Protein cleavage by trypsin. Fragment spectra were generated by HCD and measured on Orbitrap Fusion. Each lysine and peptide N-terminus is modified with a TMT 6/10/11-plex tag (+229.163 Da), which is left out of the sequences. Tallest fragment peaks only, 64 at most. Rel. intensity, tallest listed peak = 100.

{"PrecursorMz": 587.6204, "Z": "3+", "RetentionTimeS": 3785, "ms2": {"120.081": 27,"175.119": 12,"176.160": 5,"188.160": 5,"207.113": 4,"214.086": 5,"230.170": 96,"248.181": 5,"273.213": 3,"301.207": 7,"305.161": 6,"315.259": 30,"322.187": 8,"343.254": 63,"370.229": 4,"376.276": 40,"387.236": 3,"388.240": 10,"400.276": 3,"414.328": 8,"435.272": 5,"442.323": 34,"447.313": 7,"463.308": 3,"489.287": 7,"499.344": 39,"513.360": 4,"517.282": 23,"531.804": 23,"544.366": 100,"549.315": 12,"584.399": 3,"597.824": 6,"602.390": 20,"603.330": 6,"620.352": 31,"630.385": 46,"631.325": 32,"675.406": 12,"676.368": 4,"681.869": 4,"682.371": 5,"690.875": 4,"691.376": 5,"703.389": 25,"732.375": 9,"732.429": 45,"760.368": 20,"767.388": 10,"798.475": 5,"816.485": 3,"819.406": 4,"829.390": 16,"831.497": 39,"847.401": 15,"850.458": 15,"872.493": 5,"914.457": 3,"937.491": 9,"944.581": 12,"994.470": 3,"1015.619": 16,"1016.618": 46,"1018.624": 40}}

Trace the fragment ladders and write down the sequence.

The neutral mass is 1759.839 Da for the 3+ precursor at m/z 587.6204.

Start at 19.018 (water plus a proton) and follow the y series from the C-terminus:
y1 175.119: +156.101 = R
y2 322.187: +147.068 = F
y3 435.272: +113.085 = L/I
y4 549.315: +114.043 = N
y5 620.352: +71.037 = A
y6 767.388: +147.036 = M(+15.99)
y7 914.457: +147.069 = F
From: last y ion; to: whole peptide (MH+); difference: 846.39 = a gap of unknown composition

b series, reading in from the N-terminus, initial value a proton (1.007):
b1 301.207: +300.200 = A with the terminal +229.16
b2 388.240: +87.033 = S
b3 517.282: +129.042 = E
b4 631.325: +114.043 = N
b5 760.368: +129.043 = E
b6 847.401: +87.033 = S
b7 994.470: +147.069 = F

The matching peptide is ASENESFM[+15.9949]ANIFR; 1759.840 Da is its calculated mass. The masses do not tell L from I, so that choice is not read from the ladders.

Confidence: secure, 99%
Ion assignments: y1+ 175.12; y2+ 322.19; y3+ 435.27; y4+ 549.32; y5+ 620.35; y6+ 767.39; y7+ 914.46; b1+ 301.21; b2+ 388.24; b3+ 517.28; b4+ 631.33; b5+ 760.37; b6+ 847.40; b7+ 994.47; y2-NH3+ 305.16; y5-NH3+ 603.33; y6-CH4SO+ 703.39; y7-CH4SO+ 850.46; y8-CH4SO+ 937.49; b2-H2O+ 370.23; b6-H2O+ 829.39; a1+ 273.21; a3+ 489.29; a5+ 732.38; a6+ 819.41; immonium F 120.08; intact tag 230.17
Probable second peptide in the scan: LVGMPAK (2+), giving y1+ 376.28; b2+ 442.32; y2+ 447.31; b3+ 499.34; y3+ 544.37; b4+ 630.39; y4+ 675.41; y5+ 732.43; b6+ 798.48; y6+ 831.50